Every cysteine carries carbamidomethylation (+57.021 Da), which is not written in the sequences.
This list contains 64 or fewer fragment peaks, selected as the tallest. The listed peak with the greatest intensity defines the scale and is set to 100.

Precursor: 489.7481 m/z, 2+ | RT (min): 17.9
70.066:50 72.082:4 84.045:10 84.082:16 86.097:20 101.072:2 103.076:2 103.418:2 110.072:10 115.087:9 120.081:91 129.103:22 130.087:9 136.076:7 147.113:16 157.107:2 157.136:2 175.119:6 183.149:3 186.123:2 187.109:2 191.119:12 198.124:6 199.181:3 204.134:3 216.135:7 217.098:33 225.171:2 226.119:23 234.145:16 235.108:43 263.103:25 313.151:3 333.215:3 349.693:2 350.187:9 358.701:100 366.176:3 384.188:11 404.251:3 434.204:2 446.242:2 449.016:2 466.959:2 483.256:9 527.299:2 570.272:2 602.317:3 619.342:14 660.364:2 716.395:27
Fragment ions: 147.113 is y1 +K; 234.145 is y2 +S; 333.215 is y3 +V; 404.251 is y4 +A; 619.342 is y6 +QS; 716.395 is y7 +P; 358.701 is y7^2+; 263.103 is b2 +FD; 129.103 is y1-H2O; 130.087 is y1-NH3; 216.135 is y2-H2O; 602.317 is y6-NH3; 349.693 is y7-H2O^2+; 350.187 is y7-NH3^2+; 235.108 is a2; 187.109 is internal-VS; 198.124 is internal-PQ-CO; 226.119 is internal-PQ; 313.151 is internal-PQS; 384.188 is internal-PQSA; 483.256 is internal-PQSAV; 70.066 is imm. P; 72.082 is imm. V; 84.045 is imm. Q-NH3; 84.082 is imm. K-NH3; 101.072 is imm. Q; 120.081 is imm. F
Putative peptide: FDPQSAVSK
How sure: 0.99
Elemental formula: C43H67N11O15
Calculated mass: 977.4818 Da
Precursor mass error: -0.2 ppm
Matched intensity: 80%
Source protein: Fumarate reductase iron-sulfur subunit (frdB, O06914)
Residues: 15-23
Measured neutral mass: 977.482 Da

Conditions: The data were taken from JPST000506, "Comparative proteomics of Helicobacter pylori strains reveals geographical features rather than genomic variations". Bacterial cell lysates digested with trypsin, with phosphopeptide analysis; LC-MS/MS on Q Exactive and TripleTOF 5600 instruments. Conditions of this sample: organism: Helicobacter pylori. The digesting enzyme was trypsin.